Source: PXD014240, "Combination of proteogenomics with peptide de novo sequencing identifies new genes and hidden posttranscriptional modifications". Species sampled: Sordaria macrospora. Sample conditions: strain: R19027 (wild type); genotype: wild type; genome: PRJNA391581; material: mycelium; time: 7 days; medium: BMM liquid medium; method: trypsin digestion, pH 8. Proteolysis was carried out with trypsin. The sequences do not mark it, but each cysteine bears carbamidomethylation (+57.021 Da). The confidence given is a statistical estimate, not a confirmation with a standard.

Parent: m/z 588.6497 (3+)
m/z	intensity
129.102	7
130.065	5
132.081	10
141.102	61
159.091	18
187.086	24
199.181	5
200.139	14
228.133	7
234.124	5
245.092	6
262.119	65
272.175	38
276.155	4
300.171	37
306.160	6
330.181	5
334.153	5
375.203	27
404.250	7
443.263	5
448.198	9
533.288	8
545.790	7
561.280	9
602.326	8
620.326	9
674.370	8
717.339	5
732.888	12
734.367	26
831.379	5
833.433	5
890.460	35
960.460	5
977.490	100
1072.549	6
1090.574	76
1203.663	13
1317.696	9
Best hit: LWFNILSGVNSEKEK (prob. 99%)
Modifications: none
Mass error: +1.1 ppm
Cleavages seen: 12 of 14
Source protein: Adenosine deaminase domain-containing protein (SMACR_07113, A0A8S8ZWW9)
Residues whose order the peaks leave open: L1-W2, E14-K15
Marked peaks: 129.102 [y1-H2O]; 159.091 [imm(W)]; 200.139 [NI-CO internal]; 228.133 [NI internal]; 234.124 [FN-CO internal]; 262.119 [FN internal]; 272.175 [a2]; 276.155 [y2]; 300.171 [b2]; 306.160 [WF-CO internal]; 334.153 [WF internal]; 375.203 [FNI internal]; 404.250 [y3]; 448.198 [WFN internal]; 533.288 [y4]; 545.790 [y10 2+]; 561.280 [b4]; 602.326 [y11 2+]; 620.326 [y5]; 674.370 [b5]; 717.339 [y6-NH3]; 732.888 [y13 2+]; 734.367 [y6]; 833.433 [y7]; 890.460 [y8]; 960.460 [y9-NH3]; 977.490 [y9]; 1072.549 [y10-H2O]; 1090.574 [y10]; 1203.663 [y11]; 1317.696 [y12]